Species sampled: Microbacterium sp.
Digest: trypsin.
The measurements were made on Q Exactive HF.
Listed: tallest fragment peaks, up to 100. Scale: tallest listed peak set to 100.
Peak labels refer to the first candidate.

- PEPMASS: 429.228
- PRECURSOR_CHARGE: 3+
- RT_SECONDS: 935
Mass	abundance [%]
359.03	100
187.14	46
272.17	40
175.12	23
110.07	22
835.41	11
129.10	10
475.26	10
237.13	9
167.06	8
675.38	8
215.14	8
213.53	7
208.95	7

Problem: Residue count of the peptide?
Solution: Peptide length = 11 residues.

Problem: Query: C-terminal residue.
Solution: That is arginine (R).

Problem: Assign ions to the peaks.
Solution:
175.12	y(1)
475.26	y(4)
675.38	y(6)
835.41	y(7)
215.14	b(2)
187.14	a(2)
237.13	internal VH
110.07	immonium H

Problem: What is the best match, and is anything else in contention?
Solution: TLVHC(cam)TVGKDR - firm